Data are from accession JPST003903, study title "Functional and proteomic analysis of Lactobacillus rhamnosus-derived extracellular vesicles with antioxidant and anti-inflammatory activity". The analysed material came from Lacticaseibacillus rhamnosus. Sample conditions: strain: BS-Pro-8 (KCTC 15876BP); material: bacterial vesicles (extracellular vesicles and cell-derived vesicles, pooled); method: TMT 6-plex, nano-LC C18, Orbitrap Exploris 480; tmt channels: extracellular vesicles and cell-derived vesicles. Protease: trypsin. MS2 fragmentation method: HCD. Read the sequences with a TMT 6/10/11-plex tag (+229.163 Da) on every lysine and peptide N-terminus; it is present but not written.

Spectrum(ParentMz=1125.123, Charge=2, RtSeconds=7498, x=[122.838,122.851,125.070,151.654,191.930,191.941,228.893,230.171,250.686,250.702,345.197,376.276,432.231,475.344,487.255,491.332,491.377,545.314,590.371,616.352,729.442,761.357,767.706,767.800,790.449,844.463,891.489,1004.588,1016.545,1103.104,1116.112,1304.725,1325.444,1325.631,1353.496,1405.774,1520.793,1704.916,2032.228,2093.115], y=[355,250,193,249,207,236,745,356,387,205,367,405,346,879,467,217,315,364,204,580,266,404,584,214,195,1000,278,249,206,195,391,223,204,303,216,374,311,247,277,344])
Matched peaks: 376.276 y1 +K | 475.344 y2 +V | 590.371 y3 +D | 790.449 y5 +AE | 891.489 y6 +T | 1004.588 y7 +L | 1304.725 y10 +ATQ | 1405.774 y11 +T | 1520.793 y12 +D | 1704.916 y14 +AL | 345.197 b1 +D | 432.231 b2 +S | 545.314 b3 +I | 616.352 b4 +A | 729.442 b5 +L | 844.463 b6 +D | 1016.545 b8 +TA | 1116.112 parent-H2O^2 | 230.171 whole tag
Candidate sequences: {"DSIALDTATQLTAEDVK": "high, 99%"}
Mods: only the fixed ones; Theoretical neutral mass: 2248.2204 Da; Share of listed intensity explained: 52%; Cleavages seen: 14 of 16; Order not fixed by the main ion series: T9-Q10, A13-E14